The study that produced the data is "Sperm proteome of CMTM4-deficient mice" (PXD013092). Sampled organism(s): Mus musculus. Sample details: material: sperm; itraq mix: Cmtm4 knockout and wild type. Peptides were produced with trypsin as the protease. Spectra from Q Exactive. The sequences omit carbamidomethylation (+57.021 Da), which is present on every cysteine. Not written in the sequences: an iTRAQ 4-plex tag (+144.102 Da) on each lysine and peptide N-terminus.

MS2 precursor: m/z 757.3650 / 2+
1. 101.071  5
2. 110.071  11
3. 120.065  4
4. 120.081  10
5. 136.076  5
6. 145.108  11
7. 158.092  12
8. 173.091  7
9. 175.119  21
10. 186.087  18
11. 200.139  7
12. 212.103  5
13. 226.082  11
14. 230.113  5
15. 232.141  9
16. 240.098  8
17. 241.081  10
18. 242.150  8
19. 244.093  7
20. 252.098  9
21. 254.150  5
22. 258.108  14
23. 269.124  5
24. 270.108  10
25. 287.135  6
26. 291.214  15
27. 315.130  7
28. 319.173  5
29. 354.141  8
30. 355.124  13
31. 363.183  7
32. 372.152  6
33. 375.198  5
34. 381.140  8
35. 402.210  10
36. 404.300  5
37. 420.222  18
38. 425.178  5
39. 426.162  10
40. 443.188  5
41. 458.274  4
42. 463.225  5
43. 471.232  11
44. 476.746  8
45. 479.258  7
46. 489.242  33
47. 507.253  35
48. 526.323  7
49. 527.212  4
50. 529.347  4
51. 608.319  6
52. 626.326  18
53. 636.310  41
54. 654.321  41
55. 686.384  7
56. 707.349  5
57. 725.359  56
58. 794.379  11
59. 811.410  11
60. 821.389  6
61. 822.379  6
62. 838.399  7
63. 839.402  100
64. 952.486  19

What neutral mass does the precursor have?
The m/z less the proton mass (1.00728), all multiplied by 2, is 1512.715 Da.

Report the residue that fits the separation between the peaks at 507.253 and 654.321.
Delta = 147.068; match: phenylalanine (F) (residue mass 147.068).

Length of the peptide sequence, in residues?
It has 13 residues.

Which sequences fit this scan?
  SSTSFANIQENAT [99%]

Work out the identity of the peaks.
120.065 y1, 232.141 b1, 319.173 b2, 420.222 b3, 507.253 b4, 654.321 b5, 725.359 b6, 839.402 b7, 952.486 b8, 173.091 y2-H2O, 287.135 y3-H2O, 402.210 b3-H2O, 489.242 b4-H2O, 636.310 b5-H2O, 707.349 b6-H2O, 821.389 b7-H2O, 822.379 b7-NH3, 479.258 a4, 626.326 a5, 811.410 a7, 158.092 int. AN-CO, 186.087 int. AN, 226.082 int. EN-H2O, 230.113 int. QE-CO, 240.098 int. QE-H2O, 242.150 int. IQ, 244.093 int. EN, 258.108 int. QE, 315.130 int. ENA, 354.141 int. QEN-H2O, 372.152 int. QEN, 443.188 int. QENA, 101.071 imm. Q, 120.081 imm. F, 145.108 intact tag